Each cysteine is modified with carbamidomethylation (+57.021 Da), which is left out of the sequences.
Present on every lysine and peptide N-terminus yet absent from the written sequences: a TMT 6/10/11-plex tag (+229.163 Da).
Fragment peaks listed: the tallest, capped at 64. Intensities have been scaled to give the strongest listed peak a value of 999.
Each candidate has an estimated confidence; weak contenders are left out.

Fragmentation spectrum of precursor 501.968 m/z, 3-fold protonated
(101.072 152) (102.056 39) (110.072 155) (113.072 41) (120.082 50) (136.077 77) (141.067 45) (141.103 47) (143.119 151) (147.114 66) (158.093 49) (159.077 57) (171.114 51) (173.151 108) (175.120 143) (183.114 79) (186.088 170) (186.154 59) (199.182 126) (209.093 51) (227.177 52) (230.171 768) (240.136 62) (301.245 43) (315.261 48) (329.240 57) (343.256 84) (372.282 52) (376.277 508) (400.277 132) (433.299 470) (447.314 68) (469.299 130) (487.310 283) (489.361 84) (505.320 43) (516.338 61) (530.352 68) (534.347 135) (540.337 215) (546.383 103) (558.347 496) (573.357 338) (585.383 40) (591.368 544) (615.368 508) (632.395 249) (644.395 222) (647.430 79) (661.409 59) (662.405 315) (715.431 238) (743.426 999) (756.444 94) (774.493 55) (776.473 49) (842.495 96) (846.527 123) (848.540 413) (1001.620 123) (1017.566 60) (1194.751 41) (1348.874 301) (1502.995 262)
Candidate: GLSAGQVAGTGK (prob. 99%)
Modified residues: only the fixed ones | Formula: C59[13C]8H116N16[15N]2O20 | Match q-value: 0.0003 | Taxon: Cupriavidus necator | Precursor neutral mass: 1502.882 Da
Annotation:
743.426 b6
230.171 intact tag
591.368 y4
376.277 y1
615.368 b5
558.347 b4
433.299 y2
573.357 y4-H2O
662.405 y5
487.310 b3
715.431 a6
644.395 y5-H2O
540.337 b4-H2O
186.088 internal-GQ
101.072 immonium Q
143.119 internal-VA-CO
534.347 y3
400.277 b2
469.299 b3-H2O
842.495 b7
530.352 a4
516.338 y3-H2O
159.077 internal-SA
372.282 a2
171.114 internal-VA
158.093 internal-GQ-CO
141.067 internal-SA-H2O

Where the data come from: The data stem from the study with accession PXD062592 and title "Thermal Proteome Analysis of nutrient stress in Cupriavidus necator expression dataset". Sample origin: Cupriavidus necator H16. Sample details: strain: H16; material: cells. Peptides were produced with trypsin as the protease. The experiment used Q Exactive as its mass spectrometer. Multiply charged fragments may be listed at their singly charged m/z, since the data were charge-deconvoluted.